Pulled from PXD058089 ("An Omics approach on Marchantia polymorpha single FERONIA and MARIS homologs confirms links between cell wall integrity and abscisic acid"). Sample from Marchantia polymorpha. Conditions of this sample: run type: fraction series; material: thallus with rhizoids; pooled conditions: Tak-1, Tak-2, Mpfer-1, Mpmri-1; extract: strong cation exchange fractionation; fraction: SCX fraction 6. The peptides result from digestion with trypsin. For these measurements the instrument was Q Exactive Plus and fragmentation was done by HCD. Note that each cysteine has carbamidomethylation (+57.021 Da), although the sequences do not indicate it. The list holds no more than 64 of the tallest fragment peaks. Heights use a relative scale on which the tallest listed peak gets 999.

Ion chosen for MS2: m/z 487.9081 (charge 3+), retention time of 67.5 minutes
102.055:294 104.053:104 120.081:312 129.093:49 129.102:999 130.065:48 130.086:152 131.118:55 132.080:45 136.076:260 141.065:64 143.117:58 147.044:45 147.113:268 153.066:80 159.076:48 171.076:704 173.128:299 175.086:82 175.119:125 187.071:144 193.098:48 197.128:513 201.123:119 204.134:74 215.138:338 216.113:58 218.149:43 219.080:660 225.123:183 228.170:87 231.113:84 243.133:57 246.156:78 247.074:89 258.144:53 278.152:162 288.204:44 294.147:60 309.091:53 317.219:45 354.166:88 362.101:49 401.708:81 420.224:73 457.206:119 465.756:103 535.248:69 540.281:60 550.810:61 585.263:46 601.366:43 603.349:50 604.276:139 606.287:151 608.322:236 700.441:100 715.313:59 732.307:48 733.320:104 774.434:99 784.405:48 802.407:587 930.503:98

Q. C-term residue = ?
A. K (lysine).

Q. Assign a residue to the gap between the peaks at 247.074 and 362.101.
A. That is a gap of 115.027, so it matches aspartate (D) (residue mass 115.027).

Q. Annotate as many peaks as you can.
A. {"y1-H2O": 129.10, "a2": 219.08, "y7": 802.41, "y1": 147.11, "y11^2": 608.32, "y1-NH3": 130.09, "y5": 606.29, "y2-NH3": 201.12, "imm M": 104.05, "y8^2": 465.76, "y8": 930.50, "b2": 247.07, "y7^2": 401.71, "y3": 420.22, "y4": 535.25, "y10^2": 550.81, "b3": 362.10, "y7-H2O": 784.41, "internal-PVADW[+15.9949]": 585.26, "y2": 218.15}

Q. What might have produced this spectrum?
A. DMDAVKPVADW[+15.9949]AK 90%

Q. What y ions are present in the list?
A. y1, y2, y3, y4, y5, y7, y8, y10 and y11.